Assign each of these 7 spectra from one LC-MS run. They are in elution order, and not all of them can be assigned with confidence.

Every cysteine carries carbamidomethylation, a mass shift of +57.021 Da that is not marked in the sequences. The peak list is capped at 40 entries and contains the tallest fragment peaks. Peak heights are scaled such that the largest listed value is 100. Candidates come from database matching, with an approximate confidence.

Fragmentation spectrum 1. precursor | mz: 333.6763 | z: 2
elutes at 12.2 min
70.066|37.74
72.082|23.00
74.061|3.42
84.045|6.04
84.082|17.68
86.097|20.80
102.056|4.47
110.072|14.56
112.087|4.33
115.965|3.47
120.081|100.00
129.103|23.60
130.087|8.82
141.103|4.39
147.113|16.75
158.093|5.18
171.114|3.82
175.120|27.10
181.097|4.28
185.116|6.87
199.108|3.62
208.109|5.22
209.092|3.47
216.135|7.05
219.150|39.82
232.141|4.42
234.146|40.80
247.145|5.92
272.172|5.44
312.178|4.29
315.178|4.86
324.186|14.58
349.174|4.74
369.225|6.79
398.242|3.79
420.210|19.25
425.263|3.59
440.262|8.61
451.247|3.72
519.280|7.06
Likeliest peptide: unassigned

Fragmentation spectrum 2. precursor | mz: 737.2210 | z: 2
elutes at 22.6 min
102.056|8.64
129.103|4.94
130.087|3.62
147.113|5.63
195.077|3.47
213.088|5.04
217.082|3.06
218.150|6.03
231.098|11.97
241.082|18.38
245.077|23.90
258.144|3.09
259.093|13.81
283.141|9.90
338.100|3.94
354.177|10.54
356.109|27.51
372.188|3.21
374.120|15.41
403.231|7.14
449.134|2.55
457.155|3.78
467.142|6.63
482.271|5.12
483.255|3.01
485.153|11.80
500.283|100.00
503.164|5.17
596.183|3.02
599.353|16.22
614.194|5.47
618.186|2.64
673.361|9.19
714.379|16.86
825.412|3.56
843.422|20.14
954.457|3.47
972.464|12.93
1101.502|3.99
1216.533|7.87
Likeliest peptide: no reliable match
Seems to contain ions of: EEDEEEDVPGQAK [z=2] - y1 (147.113); y2 (218.150); b2 (259.093); b3 (374.120); y4 (403.231); y5 (500.283); b4 (503.164); y6 (599.353); y7 (714.379); y8 (843.422); y9 (972.464); y10 (1101.502); y11 (1216.533)

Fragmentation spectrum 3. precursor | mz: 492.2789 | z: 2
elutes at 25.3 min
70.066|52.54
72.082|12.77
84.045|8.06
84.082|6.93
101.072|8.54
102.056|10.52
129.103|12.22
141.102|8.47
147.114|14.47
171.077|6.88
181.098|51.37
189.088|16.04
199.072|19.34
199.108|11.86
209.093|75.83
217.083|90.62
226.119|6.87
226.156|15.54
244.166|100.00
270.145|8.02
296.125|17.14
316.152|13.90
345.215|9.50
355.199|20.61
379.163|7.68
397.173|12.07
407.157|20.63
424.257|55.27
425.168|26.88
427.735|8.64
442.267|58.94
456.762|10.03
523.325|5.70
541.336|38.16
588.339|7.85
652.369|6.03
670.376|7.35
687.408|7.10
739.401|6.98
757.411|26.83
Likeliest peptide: APQVVAEAAK
Posterior probability: 0.65
Also possible: nothing close
Assigned peaks: immonium P (70.066); immonium V (72.082); immonium E-H2O (84.045); immonium K-NH3 (84.082); immonium Q (101.072); immonium E (102.056); y1-H2O (129.103); a2 (141.102); y1 (147.114); y9^2 (456.762); y6 (588.339); y7-NH3 (670.376); y7 (687.408)
Probable second peptide in the scan: EPSEVPTPK [z=2] - y2 (244.166); y3 (345.215); y4 (442.267); y5 (541.336); y7 (757.411)

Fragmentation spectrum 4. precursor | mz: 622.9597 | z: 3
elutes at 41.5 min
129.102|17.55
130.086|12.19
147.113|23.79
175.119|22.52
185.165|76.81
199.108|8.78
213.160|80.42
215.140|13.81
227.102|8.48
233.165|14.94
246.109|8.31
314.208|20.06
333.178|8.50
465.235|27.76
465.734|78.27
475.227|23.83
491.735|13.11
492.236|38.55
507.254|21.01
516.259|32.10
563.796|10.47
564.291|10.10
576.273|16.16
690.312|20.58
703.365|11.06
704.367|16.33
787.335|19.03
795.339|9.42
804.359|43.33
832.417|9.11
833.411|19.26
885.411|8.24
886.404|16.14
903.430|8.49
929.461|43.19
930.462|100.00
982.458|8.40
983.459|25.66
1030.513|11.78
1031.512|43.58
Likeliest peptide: unknown

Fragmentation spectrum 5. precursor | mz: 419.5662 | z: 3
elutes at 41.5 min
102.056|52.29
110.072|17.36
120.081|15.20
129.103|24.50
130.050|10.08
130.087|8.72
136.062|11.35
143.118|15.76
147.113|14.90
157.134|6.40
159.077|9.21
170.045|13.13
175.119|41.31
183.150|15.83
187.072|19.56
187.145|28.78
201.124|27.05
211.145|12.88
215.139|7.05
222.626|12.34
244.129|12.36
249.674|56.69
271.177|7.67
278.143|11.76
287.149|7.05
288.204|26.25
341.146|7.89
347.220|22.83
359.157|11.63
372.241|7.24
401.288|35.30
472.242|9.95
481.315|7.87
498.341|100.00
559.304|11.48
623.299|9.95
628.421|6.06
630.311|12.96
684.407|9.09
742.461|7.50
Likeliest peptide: no reliable match

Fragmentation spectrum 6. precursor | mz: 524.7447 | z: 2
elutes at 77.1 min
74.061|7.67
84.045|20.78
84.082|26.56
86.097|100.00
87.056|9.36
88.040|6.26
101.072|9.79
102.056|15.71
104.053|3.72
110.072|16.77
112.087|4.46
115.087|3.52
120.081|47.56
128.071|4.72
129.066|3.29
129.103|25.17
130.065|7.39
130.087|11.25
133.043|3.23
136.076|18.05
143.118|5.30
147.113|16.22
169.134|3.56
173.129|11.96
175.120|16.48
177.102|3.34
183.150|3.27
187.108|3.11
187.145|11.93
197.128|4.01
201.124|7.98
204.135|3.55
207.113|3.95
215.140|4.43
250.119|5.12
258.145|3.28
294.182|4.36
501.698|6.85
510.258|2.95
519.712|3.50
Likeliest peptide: not identified

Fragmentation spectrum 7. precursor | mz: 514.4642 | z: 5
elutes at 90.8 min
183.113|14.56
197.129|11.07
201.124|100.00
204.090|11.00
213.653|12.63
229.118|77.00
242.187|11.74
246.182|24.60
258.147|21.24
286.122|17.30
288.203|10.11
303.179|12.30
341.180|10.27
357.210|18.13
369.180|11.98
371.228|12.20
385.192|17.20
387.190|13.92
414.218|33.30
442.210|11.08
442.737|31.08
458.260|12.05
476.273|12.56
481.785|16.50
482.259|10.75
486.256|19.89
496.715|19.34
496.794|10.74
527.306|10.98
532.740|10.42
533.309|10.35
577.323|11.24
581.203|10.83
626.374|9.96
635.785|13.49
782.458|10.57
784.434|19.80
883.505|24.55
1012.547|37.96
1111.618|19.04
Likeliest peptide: no confident match

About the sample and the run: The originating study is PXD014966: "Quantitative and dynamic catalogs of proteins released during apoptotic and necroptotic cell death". The specimen is from Homo sapiens. The sample: treatment: vehicle (DMSO); time: 7 h; method: label-free. Protein cleavage by trypsin. Fragmentation method: HCD.